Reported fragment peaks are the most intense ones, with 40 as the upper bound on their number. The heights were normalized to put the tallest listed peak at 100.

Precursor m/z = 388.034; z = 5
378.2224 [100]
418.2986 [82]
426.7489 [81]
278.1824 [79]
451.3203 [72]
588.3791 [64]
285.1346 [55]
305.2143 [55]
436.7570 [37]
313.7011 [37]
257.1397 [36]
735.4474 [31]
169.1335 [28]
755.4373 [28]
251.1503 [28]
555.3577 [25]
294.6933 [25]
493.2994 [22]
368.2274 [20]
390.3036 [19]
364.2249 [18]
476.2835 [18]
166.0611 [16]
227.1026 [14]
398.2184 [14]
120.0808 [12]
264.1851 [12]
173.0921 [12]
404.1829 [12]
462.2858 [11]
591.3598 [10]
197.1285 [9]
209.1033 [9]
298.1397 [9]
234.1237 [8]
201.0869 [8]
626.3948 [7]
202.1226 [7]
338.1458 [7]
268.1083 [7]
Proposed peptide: (+304.21)-IHAEPVIHFHK(+304.21)
How sure: high, 99%
Molecular formula: C79[13C]14H144N20[15N]4O20
Monoisotopic mass: 1935.1340 Da
Explained intensity: 92%
Backbone bonds with an ion: 10 of 10
Protein's organism: Mus musculus
Stretches of unproven order: none
Peak identities:
378.2224 [100] (b_4^2)
418.2986 [82] (b_1)
426.7489 [81] (b_5^2)
278.1824 [79] (b_2^2)
451.3203 [72] (y_1)
588.3791 [64] (y_2)
285.1346 [55] (internal-HF)
305.2143 [55] (intact tag)
436.7570 [37] (y_4^2)
313.7011 [37] (b_3^2)
257.1397 [36] (internal-HF-CO)
735.4474 [31] (y_3)
169.1335 [28] (internal-PV-CO)
755.4373 [28] (b_4)
251.1503 [28] (internal-IH)
555.3577 [25] (b_2)
294.6933 [25] (y_2^2)
493.2994 [22] (y_5^2)
368.2274 [20] (y_3^2)
390.3036 [19] (a_1)
364.2249 [18] (?)
476.2835 [18] (b_6^2)
166.0611 [16] (?)
227.1026 [14] (internal-EP)
398.2184 [14] (internal-IHF)
120.0808 [12] (immonium F)
264.1851 [12] (?)
173.0921 [12] (internal-AE-CO)
404.1829 [12] (?)
462.2858 [11] (?)
591.3598 [10] (y_7^2)
197.1285 [9] (internal-PV)
209.1033 [9] (internal-HA)
298.1397 [9] (internal-AEP)
234.1237 [8] (?)
201.0869 [8] (internal-AE)
626.3948 [7] (b_3)
202.1226 [7] (?)
338.1458 [7] (internal-HAE)
268.1083 [7] (?)

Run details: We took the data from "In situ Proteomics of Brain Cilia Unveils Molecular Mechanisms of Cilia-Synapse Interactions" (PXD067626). Taxon: Mus musculus. Sample conditions: extract: streptavidin-enriched biotinylated proteins; fraction: fraction 9. Protease: trypsin. Dissociation method: HCD.